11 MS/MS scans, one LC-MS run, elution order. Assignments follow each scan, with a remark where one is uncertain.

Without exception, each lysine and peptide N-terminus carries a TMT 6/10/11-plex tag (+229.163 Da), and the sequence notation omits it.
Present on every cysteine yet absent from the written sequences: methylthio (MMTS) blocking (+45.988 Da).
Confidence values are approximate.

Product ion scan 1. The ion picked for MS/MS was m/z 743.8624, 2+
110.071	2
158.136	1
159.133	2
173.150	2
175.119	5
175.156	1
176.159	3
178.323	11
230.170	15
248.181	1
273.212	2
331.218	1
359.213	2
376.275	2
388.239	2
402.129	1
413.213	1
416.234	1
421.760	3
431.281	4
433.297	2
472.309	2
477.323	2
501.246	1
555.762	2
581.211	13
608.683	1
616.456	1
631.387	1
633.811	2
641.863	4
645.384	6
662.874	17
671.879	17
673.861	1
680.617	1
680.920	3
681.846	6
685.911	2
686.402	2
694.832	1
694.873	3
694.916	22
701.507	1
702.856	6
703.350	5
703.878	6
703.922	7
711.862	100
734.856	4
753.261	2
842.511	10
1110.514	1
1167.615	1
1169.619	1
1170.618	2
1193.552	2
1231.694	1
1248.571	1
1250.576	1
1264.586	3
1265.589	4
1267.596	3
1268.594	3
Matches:
#1 M(ox)KGDYY(ph)R, probability 45%
#2 M(ox)KGDY(ph)YR, probability 45%
The peaks do not settle the modification site.
Peak identities for the leading candidate: y1 at 175.119, intact tag at 230.170, y6^2 at 555.762, y3 at 581.211, precursor-H3PO4^2 at 694.873, precursor-CH4SO^2 at 711.862, precursor-H2O^2 at 734.856, y5 at 753.261, b4-CH4SO at 842.511, y6 at 1110.514

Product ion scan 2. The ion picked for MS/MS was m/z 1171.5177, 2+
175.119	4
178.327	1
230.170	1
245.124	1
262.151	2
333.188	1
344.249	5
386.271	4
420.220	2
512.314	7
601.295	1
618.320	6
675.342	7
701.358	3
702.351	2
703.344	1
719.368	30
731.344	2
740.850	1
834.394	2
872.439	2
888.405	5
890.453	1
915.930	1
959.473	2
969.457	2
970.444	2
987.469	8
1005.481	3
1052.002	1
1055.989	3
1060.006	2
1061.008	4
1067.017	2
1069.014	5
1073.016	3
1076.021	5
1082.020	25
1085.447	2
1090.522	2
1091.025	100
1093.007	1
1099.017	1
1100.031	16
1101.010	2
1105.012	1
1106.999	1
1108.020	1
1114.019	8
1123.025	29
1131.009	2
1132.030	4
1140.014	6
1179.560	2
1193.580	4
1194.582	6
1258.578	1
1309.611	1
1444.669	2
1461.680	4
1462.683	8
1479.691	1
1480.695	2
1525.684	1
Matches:
#1 RGS(ph)GSSEDM(ox)YLDTPTSASR, probability 65%
#2 RGSGSS(ph)EDM(ox)YLDTPTSASR, probability 15%
#3 RGSGS(ph)SEDM(ox)YLDTPTSASR, probability 15%
The peaks do not settle the modification site.
From protein: Protein phosphatase 1 regulatory subunit 3A (Ppp1r3a, Q99MR9)
Peak identities for the leading candidate: y1 at 175.119, intact tag at 230.170, y2-NH3 at 245.124, y2 at 262.151, y3 at 333.188, b1 at 386.271, y4 at 420.220, b3-H3PO4 at 512.314, y6-NH3 at 601.295, y6 at 618.320, y7-H2O at 701.358, y7 at 719.368, y8 at 834.394, b7-H3PO4 at 872.439, b8-H3PO4 at 987.469, b8 at 1085.447, y11-CH4SO at 1193.580, y11-CH4SO M+1 at 1194.582, b12-H3PO4 at 1525.684

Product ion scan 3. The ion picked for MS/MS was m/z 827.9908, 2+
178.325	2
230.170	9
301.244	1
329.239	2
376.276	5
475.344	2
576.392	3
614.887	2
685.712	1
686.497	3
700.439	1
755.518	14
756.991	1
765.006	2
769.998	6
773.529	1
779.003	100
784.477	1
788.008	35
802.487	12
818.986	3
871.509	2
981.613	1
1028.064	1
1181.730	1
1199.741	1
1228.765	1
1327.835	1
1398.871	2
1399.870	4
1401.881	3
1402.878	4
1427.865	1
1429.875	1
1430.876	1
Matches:
#1 VKS(ph)PETVK, probability 99%
Mods: phosphorylation on S3 | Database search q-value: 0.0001 | From protein: Titin (Ttn, A2ASS6)
Peak identities: intact tag at 230.170, a1 at 301.244, b1 at 329.239, y1 at 376.276, y2 at 475.344, y3 at 576.392, y7-H3PO4^2 at 614.887, b2 at 686.497, b3-H3PO4 at 755.518, precursor-H3PO4^2 at 779.003, y5-H2O at 784.477, y5 at 802.487, precursor-H2O^2 at 818.986, y6-H3PO4 at 871.509, b5-H3PO4 at 981.613, b7-H3PO4 at 1181.730, y7-H3PO4 at 1228.765

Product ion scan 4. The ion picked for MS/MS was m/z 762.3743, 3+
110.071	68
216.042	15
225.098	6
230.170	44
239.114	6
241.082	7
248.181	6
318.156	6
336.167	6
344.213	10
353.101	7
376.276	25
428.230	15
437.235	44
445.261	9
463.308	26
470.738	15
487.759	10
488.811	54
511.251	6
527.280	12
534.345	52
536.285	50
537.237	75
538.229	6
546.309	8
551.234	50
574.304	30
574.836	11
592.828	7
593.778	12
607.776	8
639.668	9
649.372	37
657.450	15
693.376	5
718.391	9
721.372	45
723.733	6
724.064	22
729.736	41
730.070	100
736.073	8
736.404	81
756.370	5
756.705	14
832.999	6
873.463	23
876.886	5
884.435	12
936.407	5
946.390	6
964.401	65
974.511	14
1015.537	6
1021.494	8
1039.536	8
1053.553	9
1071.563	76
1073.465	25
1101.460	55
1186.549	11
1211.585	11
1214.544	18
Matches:
#1 NTEFY(ph)HIPTHSDASK, probability 99%
Mods: phosphorylation on Y5 | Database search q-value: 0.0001 | From protein: PDZ and LIM domain protein 5 (Pdlim5, Q8CI51)
Peak identities: imm(H) at 110.071, imm(Y(ph)) at 216.042, internal-HS at 225.098, intact tag at 230.170, internal-TH at 239.114, internal-PTH-H2O at 318.156, internal-PTH at 336.167, b1 at 344.213, y1 at 376.276, b2-NH3 at 428.230, y6^2 at 437.235, b2 at 445.261, y2 at 463.308, y7^2 at 487.759, y8-H2O^2 at 527.280, y3 at 534.345, y8^2 at 536.285, internal-PTHSD at 538.229, a3 at 546.309, b6^2 at 551.234, b3 at 574.304, y9^2 at 592.828, b7^2 at 607.776, y4 at 649.372, a4 at 693.376, y5-H2O at 718.391, b4 at 721.372, y5 at 736.404, precursor-H2O^3 at 756.370, precursor-H2O^3 M+1 at 756.705, y6 at 873.463, a5 at 936.407, b5-H2O at 946.390, b5 at 964.401, y7 at 974.511, y8-H2O at 1053.553, y8 at 1071.563, a6 at 1073.465, b6 at 1101.460, a7 at 1186.549, b7 at 1214.544

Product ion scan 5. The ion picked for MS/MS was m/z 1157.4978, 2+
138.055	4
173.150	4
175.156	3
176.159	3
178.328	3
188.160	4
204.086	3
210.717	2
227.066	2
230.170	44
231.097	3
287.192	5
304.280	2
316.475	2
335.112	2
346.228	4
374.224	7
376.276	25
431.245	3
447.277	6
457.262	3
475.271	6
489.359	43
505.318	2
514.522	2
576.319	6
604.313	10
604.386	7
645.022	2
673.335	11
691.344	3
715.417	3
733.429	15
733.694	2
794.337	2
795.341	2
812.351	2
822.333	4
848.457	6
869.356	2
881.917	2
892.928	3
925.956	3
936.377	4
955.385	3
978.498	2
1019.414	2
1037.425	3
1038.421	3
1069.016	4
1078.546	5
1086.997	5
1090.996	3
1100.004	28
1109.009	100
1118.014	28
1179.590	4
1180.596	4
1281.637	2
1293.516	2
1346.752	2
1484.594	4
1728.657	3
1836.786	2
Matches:
#1 GSTES(ph)CNTTTEDEDLK, probability 55%
#2 GSTESCNT(ph)TTEDEDLK, probability 45%
The peaks do not settle the modification site.
From protein: Calcium/calmodulin-dependent protein kinase type II subunit gamma (Camk2g, Q923T9)
Peak identities for the leading candidate: intact tag at 230.170, b1 at 287.192, a2 at 346.228, b2 at 374.224, y1 at 376.276, a3 at 447.277, b3-H2O at 457.262, b3 at 475.271, y2 at 489.359, a4 at 576.319, b4 at 604.313, y3 at 604.386, b5-H3PO4 at 673.335, y4-H2O at 715.417, y4 at 733.429, b6-H3PO4 at 822.333, y5 at 848.457, b7-H3PO4 at 936.377, b8-H3PO4 at 1037.425, b8-H3PO4 M+1 at 1038.421, y7 at 1078.546, y8 at 1179.590, y8 M+1 at 1180.596

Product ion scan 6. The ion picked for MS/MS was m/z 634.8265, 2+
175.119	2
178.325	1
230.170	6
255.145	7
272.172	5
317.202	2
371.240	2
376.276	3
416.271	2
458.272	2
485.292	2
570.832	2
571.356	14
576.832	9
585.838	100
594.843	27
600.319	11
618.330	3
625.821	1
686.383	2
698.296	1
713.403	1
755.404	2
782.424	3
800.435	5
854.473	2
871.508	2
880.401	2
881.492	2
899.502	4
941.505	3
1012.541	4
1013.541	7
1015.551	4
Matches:
#1 SVS(ph)DLSVPR, probability 99%
Mods: phosphorylation on S3 | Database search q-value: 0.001 | From protein: Mitochondrial carnitine/acylcarnitine carrier protein (Slc25a20, Q9Z2Z6)
Peak identities: y1 at 175.119, intact tag at 230.170, y2-NH3 at 255.145, y2 at 272.172, b1 at 317.202, y3 at 371.240, b2 at 416.271, y4 at 458.272, b3-H3PO4 at 485.292, y5 at 571.356, precursor-H3PO4^2 at 585.838, b4-H3PO4 at 600.319, precursor-H2O^2 at 625.821, y6 at 686.383, b4 at 698.296, b5-H3PO4 at 713.403, y7-H3PO4 at 755.404, b6-H3PO4 at 800.435, y8-H3PO4 at 854.473, b6-H2O at 880.401, b7-H3PO4 at 899.502

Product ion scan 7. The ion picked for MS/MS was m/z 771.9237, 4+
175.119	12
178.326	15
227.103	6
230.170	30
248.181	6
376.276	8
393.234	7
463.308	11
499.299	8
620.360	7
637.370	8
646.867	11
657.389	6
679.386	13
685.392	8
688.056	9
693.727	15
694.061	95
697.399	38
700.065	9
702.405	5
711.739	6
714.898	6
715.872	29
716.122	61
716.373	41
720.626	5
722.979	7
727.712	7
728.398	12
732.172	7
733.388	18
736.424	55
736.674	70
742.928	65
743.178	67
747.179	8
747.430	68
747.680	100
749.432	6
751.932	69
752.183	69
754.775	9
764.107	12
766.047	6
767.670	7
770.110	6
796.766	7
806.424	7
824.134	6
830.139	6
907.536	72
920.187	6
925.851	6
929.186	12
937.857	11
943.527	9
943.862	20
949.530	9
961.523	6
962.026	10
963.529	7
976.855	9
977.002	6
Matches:
#1 YVQGEEKYPKTS(ph)PLPTPVQR, probability 80%
#2 YVQGEEKY(ph)PKTSPLPTPVQR, probability 10%
#3 YVQGEEKYPKT(ph)SPLPTPVQR, probability 5%
The peaks do not settle the modification site.
From protein: Cardiac-enriched FHL2-interacting protein (CEFIP, D3Z1D3)
Peak identities for the leading candidate: y1 at 175.119, intact tag at 230.170, b1 at 393.234, y4 at 499.299, b3 at 620.360, b10^3 at 637.370, b7^2 at 646.867, y6-H2O at 679.386, y6 at 697.399, b8^2 at 728.398, precursor-H3PO4^4 at 747.430, precursor-H3PO4^4 M+1 at 747.680, precursor-NH3^4 at 767.670, b14^3 at 796.766, b5 at 806.424, y8 at 907.536

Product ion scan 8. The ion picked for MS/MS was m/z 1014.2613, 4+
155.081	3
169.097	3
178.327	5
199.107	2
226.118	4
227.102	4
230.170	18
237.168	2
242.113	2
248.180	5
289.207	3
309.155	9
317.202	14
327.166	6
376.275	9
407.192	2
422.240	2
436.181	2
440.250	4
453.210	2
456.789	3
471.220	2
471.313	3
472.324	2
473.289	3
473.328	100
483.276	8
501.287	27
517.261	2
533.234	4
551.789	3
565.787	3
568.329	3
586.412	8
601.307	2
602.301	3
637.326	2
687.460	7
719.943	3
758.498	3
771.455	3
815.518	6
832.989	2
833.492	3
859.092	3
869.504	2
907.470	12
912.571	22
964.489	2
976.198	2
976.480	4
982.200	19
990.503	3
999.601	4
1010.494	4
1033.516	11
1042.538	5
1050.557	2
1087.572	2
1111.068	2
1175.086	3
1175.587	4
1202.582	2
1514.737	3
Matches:
#1 SPSPPPDGS(ph)PAATPEIRVNHEPEPASGASPGATIPK, probability 75%
#2 SPSPPPDGSPAATPEIRVNHEPEPAS(ph)GASPGATIPK, probability 10%
The peaks do not settle the modification site.
From protein: Myc box-dependent-interacting protein 1 (Bin1, O08539)
Peak identities for the leading candidate: internal-PG at 155.081, internal-PA at 169.097, internal-TP at 199.107, internal-PGA at 226.118, internal-PE at 227.102, intact tag at 230.170, y2^2 at 237.168, internal-SPG at 242.113, a1 at 289.207, b1 at 317.202, internal-PGAT at 327.166, y1 at 376.275, internal-PPPD at 407.192, internal-PGATI at 440.250, y7^2 at 456.789, internal-PASGAS at 471.220, a3 at 473.289, y2 at 473.328, b3-H2O at 483.276, b3 at 501.287, y3 at 586.412, y4 at 687.460, y5 at 758.498, y6 at 815.518, b7 at 907.470, y7 at 912.571, b8 at 964.489, y8 at 999.601, b18^2 at 1033.516

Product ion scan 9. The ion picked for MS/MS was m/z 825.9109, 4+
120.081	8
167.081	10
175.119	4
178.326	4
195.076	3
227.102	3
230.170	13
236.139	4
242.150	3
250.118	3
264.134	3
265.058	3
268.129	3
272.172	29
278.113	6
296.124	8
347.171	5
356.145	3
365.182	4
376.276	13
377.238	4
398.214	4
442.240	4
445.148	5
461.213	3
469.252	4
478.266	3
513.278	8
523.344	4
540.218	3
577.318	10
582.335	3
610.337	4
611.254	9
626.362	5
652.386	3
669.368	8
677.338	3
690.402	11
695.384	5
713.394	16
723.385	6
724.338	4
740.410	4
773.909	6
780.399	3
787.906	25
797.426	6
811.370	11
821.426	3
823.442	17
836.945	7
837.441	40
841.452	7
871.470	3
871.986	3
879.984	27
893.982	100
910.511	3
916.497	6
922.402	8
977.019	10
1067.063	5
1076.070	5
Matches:
#1 FAELPEFRPEEVLPS(ph)PTLQSLATS(ph)PR, probability 85%
#2 FAELPEFRPEEVLPS(ph)PTLQSLAT(ph)SPR, probability 5%
The peaks do not settle the modification site.
Mods: phosphorylation on S15 and phosphorylation on S24 | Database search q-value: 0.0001 | From protein: Protein capicua homolog (Cic, Q924A2)
Peak identities for the leading candidate: imm(F) at 120.081, y1 at 175.119, internal-PE at 227.102, intact tag at 230.170, internal-LQ at 242.150, internal-PS(ph) at 265.058, y2 at 272.172, internal-PEE at 356.145, b1 at 377.238, y4-H3PO4 at 442.240, y8-H2O^2 at 461.213, y5-H3PO4 at 513.278, y4 at 540.218, b3 at 577.318, b8^2 at 610.337, y5 at 611.254, y6-H3PO4 at 626.362, b4 at 690.402, y7-H3PO4 at 713.394, b10^2 at 723.385, y6 at 724.338, b11^2 at 787.906, y7 at 811.370, b12^2 at 837.441, y8-H3PO4 at 841.452, b13^2 at 893.982, b6 at 916.497, y8-NH3 at 922.402, b15-H3PO4^2 at 977.019, b17-H3PO4^2 at 1076.070

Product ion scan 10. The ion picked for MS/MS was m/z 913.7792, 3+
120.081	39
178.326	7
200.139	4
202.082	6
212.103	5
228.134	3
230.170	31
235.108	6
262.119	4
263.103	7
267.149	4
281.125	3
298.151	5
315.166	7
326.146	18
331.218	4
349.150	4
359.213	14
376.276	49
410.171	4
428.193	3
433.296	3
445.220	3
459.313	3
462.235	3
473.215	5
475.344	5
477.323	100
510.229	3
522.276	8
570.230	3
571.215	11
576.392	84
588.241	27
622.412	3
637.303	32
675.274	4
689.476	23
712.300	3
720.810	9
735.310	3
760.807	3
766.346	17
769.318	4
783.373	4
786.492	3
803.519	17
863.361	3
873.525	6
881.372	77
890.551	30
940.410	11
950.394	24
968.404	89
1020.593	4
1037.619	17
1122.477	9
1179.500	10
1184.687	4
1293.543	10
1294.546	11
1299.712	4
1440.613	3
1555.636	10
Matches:
#1 EYDEDSPGGNFDFFSNLVTK, probability 99%
Mods: only the fixed ones | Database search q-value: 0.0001 | From protein: Epimerase family protein SDR39U1 (Sdr39u1, Q5M8N4)
Peak identities: imm(F) at 120.081, internal-NL-CO at 200.139, internal-SN at 202.082, internal-PGG at 212.103, internal-NL at 228.134, intact tag at 230.170, internal-FS at 235.108, internal-NF at 262.119, internal-FD at 263.103, internal-SNL at 315.166, internal-PGGN at 326.146, a1 at 331.218, internal-FSN at 349.150, b1 at 359.213, y1 at 376.276, internal-FDF at 410.171, y2-H2O at 459.313, internal-FSNL at 462.235, internal-PGGNF at 473.215, y2 at 477.323, b2 at 522.276, y3 at 576.392, internal-PGGNFD at 588.241, b3 at 637.303, y4 at 689.476, b4 at 766.346, y5-NH3 at 786.492, y5 at 803.519, b5-H2O at 863.361, y6-NH3 at 873.525, b5 at 881.372, y6 at 890.551, a6 at 940.410, b6-H2O at 950.394, b6 at 968.404, y7-NH3 at 1020.593, y7 at 1037.619, b8 at 1122.477, b9 at 1179.500, y8 at 1184.687, b10 at 1293.543, b10 M+1 at 1294.546, y9 at 1299.712, b11 at 1440.613, b12 at 1555.636

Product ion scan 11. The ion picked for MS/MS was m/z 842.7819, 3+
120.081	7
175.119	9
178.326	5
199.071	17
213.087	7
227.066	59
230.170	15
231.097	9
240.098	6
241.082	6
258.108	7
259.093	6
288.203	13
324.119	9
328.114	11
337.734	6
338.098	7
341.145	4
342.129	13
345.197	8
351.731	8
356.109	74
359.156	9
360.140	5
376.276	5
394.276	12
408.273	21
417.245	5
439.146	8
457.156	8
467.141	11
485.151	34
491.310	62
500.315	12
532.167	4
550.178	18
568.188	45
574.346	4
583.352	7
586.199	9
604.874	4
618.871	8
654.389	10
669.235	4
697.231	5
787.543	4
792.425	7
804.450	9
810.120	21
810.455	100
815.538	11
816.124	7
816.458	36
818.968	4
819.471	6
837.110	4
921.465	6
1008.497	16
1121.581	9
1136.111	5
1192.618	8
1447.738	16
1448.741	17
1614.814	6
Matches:
#1 DKLPS(ph)PSAALSEFVEELR, probability 99%
Mods: phosphorylation on S5 | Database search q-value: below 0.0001 | From protein: Myosin XVIIIb (Myo18b, E9PV66)
Peak identities: imm(F) at 120.081, y1 at 175.119, intact tag at 230.170, y2 at 288.203, b1 at 345.197, b2^2 at 351.731, b3^2 at 408.273, y3 at 417.245, b5-H3PO4^2 at 491.310, b7-H3PO4^2 at 583.352, b8-H3PO4^2 at 618.871, b9-H3PO4^2 at 654.389, a3 at 787.543, y6 at 792.425, precursor-H3PO4^3 at 810.120, b3 at 815.538, b12-H3PO4^2 at 818.968, b12-H3PO4^2 M+1 at 819.471, precursor-NH3^3 at 837.110, y7 at 921.465, y8 at 1008.497, y9 at 1121.581, y10 at 1192.618, y13 at 1447.738, y13 M+1 at 1448.741

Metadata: Sample source (organism): Mus musculus. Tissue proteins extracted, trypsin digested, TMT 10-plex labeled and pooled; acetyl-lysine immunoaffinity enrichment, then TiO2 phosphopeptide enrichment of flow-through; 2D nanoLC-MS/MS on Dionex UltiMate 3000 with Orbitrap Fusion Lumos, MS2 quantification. Conditions of this sample: strain: C57BL/6J; material: quadriceps muscle; extract: TiO2 phosphopeptide enrichment (acetyl-lysine flow-through); sex: male; mixed groups: young, aged, aged + Corylin, pooled reference. Protein digestion was performed with trypsin. The data come from Orbitrap Fusion Lumos.